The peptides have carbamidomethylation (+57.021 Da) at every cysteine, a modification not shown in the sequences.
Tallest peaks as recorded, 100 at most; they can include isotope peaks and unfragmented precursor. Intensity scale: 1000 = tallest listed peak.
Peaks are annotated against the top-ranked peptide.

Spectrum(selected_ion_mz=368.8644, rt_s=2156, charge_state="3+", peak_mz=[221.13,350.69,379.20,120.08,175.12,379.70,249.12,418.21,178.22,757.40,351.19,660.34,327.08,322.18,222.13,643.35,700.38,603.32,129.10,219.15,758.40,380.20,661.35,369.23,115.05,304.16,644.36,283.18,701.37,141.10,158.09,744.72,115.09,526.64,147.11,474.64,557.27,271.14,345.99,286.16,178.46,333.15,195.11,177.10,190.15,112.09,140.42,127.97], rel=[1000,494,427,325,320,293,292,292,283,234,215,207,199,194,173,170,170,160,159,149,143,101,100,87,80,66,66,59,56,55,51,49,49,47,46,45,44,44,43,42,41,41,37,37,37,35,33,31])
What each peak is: 175.12 -> y1 +R, 304.16 -> y2 +E, 418.21 -> y3 +N, 660.34 -> y4 +K(gg), 757.40 -> y5 +P, 379.20 -> y5++, 249.12 -> b2 +TF, 158.09 -> y1-NH3, 221.13 -> a2, 112.09 -> immonium R-NH3, 120.08 -> immonium F, 222.13 -> a2 isotope, 379.70 -> y5++ isotope, 380.20 -> y5++ 2nd isotope, 661.35 -> y4 isotope, 758.40 -> y5 isotope
Best match: TFVPK(gg)NER
Confidence in the match: 0.99
Chemical formula: C48H77N15O15
Precursor mass error: -0.9 ppm
Explained intensity: 55%
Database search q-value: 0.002
Species: Homo sapiens

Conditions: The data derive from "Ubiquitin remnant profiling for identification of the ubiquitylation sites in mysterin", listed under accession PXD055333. The sample analysed here came from Homo sapiens. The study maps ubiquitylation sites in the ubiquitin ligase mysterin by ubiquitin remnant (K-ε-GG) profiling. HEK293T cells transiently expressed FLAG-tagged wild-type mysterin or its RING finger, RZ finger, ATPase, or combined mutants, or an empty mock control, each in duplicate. Conditions of this sample: strain: HEK293T; material: cells; genotype: mysterin ATPase mutant (K2426A/K2775A) overexpression; extract: K-ε-GG ubiquitin remnant peptide enrichment. For digestion, trypsin was used. Setup: Orbitrap Fusion Lumos, HCD.